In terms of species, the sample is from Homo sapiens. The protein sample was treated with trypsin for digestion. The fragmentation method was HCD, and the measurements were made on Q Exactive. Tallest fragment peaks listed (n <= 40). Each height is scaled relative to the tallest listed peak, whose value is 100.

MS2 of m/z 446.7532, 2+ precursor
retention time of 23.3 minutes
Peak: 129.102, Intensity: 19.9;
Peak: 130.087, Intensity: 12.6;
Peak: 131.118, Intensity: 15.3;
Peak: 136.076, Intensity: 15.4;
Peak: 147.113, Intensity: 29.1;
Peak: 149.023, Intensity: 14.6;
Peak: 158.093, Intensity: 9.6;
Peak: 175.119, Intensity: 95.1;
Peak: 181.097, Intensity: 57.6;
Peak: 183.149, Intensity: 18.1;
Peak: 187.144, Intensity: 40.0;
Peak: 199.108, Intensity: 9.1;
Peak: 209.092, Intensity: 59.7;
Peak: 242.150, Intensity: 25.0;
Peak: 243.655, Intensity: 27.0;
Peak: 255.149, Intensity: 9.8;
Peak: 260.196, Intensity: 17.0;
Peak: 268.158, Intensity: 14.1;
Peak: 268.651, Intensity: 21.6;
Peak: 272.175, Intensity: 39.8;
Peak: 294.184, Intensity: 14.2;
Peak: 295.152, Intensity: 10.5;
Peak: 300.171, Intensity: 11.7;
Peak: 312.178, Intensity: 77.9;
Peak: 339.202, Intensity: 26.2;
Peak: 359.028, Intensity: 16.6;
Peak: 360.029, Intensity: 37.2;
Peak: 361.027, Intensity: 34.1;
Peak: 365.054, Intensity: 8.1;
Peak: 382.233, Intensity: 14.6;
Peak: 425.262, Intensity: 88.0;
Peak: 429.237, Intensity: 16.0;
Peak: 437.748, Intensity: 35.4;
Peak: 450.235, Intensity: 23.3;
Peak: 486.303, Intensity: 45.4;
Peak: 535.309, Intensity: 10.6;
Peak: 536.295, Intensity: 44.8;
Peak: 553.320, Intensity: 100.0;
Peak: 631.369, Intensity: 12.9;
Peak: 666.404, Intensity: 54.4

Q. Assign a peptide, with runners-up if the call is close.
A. EPIQLHR, very strong

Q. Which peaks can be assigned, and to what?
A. 158.09 y1-NH3+, 175.12 y1+, 199.11 a2+, 209.09 b2-H2O+, 242.15 int(IQ), 268.65 y4-NH3++, 295.15 y2-NH3+, 312.18 y2+, 339.20 int(PIQ), 382.23 y6++, 425.26 y3+, 437.75 p-H2O++, 450.24 b4-H2O+, 535.31 y4-H2O+, 536.30 y4-NH3+, 553.32 y4+, 666.40 y5+